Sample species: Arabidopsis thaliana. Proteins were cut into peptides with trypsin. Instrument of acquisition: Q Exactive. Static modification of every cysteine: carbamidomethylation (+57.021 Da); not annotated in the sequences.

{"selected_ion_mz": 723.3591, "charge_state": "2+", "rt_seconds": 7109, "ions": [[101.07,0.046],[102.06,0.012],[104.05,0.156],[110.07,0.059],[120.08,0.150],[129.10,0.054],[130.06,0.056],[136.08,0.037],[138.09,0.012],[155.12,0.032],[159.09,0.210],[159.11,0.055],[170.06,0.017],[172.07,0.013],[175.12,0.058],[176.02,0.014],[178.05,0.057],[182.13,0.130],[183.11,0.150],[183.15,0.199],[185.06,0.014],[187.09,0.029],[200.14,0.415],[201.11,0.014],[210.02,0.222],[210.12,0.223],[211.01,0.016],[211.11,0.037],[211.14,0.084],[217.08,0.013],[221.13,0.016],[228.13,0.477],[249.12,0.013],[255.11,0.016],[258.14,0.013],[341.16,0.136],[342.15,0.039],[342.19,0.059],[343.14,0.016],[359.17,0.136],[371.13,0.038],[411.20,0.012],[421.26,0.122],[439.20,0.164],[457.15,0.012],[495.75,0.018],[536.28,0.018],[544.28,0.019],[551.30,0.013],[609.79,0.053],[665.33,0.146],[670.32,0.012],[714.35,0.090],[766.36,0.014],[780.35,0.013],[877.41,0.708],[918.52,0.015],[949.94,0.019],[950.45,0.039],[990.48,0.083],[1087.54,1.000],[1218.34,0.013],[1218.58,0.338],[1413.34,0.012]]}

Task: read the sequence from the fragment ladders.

In neutral form, the 2+ precursor at m/z 723.3591 has a mass of 1444.704 Da.

Reading the y ions from the C-terminus, with water plus a proton (19.018) as the start:
y1 175.12: +156.10 = R
y3 421.26: +246.14 = perhaps F + V (order unknown)
y4 536.28: +115.02 = D
y5 665.33: +129.05 = E
y6 780.35: +115.02 = D
y7 877.41: +97.06 = P
y8 990.48: +113.07 = L/I
y9 1087.54: +97.06 = P
y10 1218.58: +131.04 = M
Remaining mass between the last y ion and MH+: 227.13 = perhaps A + R, or L/I + N, or Q + V (order unknown)

b series (read from the N-terminus; start 1.007, a proton):
b2 228.13: +227.12 = perhaps A + R, or L/I + N, or Q + V (order unknown)
b3 359.17: +131.04 = M

Reading, N- to C-terminus: [gap 227.12]MPLPDED[gap 246.14]R (unresolved stretches are given as masses). L stands for leucine or isoleucine, which have the same mass.

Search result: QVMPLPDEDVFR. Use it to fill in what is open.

Gap 227.12 -> QV (227.127)
Gap 246.14 -> VF (246.137)
Whole peptide: calculated 1444.702 Da, measured 1444.704.

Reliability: high
Peak assignments:
| m/z | ion |
|---|---|
| 101.07 | a1 |
| 102.06 | immonium E |
| 104.05 | immonium M |
| 120.08 | immonium F |
| 175.12 | y1 |
| 183.15 | int(PL-CO) |
| 200.14 | a2 |
| 210.12 | b2-H2O |
| 211.11 | b2-NH3 |
| 211.14 | int(PL) |
| 228.13 | b2 |
| 341.16 | b3-H2O |
| 342.15 | b3-NH3 |
| 359.17 | b3 |
| 421.26 | y3 |
| 439.20 | y7++ |
| 457.15 | int(PDED) |
| 495.75 | y8++ |
| 536.28 | y4 |
| 544.28 | y9++ |
| 551.30 | b5-H2O |
| 609.79 | y10++ |
| 665.33 | y5 |
| 714.35 | precursor-H2O++ |
| 780.35 | y6 |
| 877.41 | y7 |
| 990.48 | y8 |
| 1087.54 | y9 |
| 1218.58 | y10 |